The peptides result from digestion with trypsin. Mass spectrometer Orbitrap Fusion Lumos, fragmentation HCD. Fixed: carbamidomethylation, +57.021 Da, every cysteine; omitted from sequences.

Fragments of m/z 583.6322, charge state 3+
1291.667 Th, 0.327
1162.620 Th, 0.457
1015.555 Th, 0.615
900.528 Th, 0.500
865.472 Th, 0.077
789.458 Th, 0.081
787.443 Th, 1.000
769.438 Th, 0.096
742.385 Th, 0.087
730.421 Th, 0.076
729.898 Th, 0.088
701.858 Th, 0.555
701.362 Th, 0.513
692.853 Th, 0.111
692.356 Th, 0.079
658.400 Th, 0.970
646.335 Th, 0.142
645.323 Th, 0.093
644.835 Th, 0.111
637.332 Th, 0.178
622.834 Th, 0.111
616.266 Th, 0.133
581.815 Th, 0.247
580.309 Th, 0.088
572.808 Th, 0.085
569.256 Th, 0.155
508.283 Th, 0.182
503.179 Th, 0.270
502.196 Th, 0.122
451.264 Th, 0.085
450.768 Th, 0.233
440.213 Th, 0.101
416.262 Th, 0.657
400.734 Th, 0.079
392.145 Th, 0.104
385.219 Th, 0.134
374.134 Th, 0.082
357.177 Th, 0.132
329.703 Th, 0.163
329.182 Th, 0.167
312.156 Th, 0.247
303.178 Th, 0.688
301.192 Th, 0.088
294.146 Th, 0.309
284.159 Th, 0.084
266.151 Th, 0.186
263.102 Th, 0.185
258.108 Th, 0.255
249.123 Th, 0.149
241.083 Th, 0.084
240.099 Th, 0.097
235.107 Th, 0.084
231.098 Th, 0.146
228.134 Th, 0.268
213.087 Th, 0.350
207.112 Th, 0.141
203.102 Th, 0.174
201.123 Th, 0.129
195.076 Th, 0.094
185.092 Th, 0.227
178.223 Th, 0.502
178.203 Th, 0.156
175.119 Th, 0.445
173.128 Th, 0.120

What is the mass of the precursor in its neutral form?
The value is 1747.875 Da, the product of (m/z − 1.00728) and 3.

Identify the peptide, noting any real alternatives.
ETVQEFDLEK(+114.04)IQR 99%

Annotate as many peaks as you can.
787.443 is y5, 658.400 is y4, 303.178 is y2, 416.262 is y3, 1015.555 is y7, 701.858 is y10-NH3^2, 701.362 is y10-H2O^2, 900.528 is y6, 1162.620 is y8, 175.119 is y1, 213.087 is b2-H2O, 1291.667 is y9, 228.134 is VQ internal, 258.108 is QE internal, 312.156 is b3-H2O, 581.815 is y8^2, 450.768 is y6^2, 263.102 is FD internal, 508.283 is y7^2, 637.332 is y9-H2O^2, 203.102 is a2, 329.182 is TVQ internal, 329.703 is y4^2, 569.256 is b5-H2O, 231.098 is b2, 646.335 is y9^2, 385.219 is y5-H2O^2, 357.177 is VQE internal, 201.123 is TV internal, 173.128 is TV-CO internal, 392.145 is EFD internal, 440.213 is b4-H2O, 240.099 is QE-H2O internal, 769.438 is y5-H2O, 572.808 is y8-H2O^2, 235.107 is FD-CO internal, 374.134 is EFD-H2O internal

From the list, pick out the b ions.
b2.

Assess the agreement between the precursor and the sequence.
A theoretical m/z of 583.6320 puts the error at +0.4 ppm.